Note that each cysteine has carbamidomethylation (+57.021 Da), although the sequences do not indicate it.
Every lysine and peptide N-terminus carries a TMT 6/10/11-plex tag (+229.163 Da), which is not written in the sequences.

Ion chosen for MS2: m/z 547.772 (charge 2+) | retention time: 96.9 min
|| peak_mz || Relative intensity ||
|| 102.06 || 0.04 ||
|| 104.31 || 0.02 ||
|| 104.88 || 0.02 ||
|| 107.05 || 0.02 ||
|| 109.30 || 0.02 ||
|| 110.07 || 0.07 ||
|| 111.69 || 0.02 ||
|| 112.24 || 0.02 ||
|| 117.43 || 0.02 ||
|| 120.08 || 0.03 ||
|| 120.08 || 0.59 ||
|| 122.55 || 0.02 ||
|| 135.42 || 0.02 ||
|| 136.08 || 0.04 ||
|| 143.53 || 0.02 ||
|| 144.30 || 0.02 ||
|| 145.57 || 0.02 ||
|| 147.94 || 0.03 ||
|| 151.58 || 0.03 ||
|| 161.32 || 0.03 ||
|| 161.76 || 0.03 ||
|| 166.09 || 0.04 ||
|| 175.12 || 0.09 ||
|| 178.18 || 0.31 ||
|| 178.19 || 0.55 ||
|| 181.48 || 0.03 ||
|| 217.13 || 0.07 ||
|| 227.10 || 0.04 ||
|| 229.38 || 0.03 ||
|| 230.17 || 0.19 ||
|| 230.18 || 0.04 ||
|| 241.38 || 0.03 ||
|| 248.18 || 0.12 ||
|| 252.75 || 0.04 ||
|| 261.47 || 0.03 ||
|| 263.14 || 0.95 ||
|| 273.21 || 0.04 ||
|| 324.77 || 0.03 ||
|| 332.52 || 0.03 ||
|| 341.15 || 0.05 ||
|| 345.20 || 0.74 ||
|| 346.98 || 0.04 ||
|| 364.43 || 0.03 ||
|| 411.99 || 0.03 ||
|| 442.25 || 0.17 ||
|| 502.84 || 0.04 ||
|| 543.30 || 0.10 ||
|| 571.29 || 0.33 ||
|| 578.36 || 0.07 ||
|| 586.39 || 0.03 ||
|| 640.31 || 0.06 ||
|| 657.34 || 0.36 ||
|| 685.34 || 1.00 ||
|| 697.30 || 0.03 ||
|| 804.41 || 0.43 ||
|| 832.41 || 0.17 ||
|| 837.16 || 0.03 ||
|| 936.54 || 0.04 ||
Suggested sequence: DPENFPF - fairly high, 95%
PTMs: only the fixed ones; Calculated monoisotopic mass: 1093.5283 Da; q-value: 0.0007; Source protein: Ras-related protein Rab-7a (RAB7A, P51149); Location: 114-120; Taxon: Homo sapiens; Precursor neutral mass: 1093.529 Da; Cleavage: one end was not made by the enzyme; Order not fixed by the main ion series: none
Assigned peaks: {"y1 +F": 166.09, "y2 +P": 263.14, "b1 +D": 345.20, "b2 +P": 442.25, "b3 +E": 571.29, "b4 +N": 685.34, "b5 +F": 832.41, "a3": 543.30, "a4": 657.34, "a5": 804.41, "int(PE)": 227.10, "int(PEN)": 341.15, "imm E": 102.06, "imm F": 120.08, "whole tag": 230.17}

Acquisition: In terms of species, the sample is from Homo sapiens. The proteins were cleaved with trypsin. Instrument: Q Exactive, HCD.